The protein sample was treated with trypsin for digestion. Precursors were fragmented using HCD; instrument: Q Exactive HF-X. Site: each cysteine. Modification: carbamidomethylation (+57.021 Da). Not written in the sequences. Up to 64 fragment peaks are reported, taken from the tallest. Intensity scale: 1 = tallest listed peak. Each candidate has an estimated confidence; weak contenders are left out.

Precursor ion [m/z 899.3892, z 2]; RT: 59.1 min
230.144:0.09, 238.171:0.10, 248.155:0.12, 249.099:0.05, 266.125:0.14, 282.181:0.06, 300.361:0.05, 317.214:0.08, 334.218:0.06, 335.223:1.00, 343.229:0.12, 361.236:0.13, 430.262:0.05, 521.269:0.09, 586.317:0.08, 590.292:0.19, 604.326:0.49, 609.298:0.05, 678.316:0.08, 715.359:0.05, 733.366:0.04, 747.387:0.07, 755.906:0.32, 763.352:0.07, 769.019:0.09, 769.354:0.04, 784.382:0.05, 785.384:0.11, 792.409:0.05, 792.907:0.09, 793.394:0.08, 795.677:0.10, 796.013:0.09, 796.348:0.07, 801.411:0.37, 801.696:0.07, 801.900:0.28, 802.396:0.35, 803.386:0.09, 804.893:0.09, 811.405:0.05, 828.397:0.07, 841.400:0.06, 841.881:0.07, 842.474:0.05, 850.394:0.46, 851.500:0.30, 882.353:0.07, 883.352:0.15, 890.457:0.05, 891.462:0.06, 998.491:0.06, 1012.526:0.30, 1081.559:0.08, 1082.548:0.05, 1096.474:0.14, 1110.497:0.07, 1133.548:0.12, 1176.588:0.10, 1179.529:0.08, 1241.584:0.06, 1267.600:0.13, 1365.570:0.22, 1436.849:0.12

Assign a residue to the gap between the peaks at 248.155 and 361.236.
The gap comes to 113.081. The residue that fits is leucine or isoleucine (L/I), residue mass 113.084.

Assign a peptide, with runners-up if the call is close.
DK(+4.03)LCS(+79.97)PLS(+79.97)EPGDPSK(+4.03)
Match confidence: 0.99

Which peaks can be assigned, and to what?
y(2) at 238.171, y(3) at 335.223, y(6) at 604.326, y(7) at 733.366, y(10) at 1110.497, y(14)++ at 841.881, b(2) at 248.155, b(3) at 361.236, b(4) at 521.269, y(3)-H2O at 317.214, y(6)-H2O at 586.317, y(7)-H2O at 715.359, y(8)-H3PO4 at 802.396, y(8)-H2O at 882.353, y(8)-NH3 at 883.352, y(10)-H3PO4 at 1012.526, y(11)-H3PO4 at 1179.529, b(2)-H2O at 230.144, b(3)-H2O at 343.229, b(5)-H3PO4 at 590.292, b(9)-H3PO4 at 1096.474, b(12)-H3PO4 at 1365.570, p-H3PO4++ at 850.394

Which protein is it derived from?
Zinc finger protein 318 (ZNF318, Q5VUA4), residues 2185 to 2199.

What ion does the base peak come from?
The ion at m/z 335.223 is y(3), corresponding to the last 3 residues (PSK), charge 1+.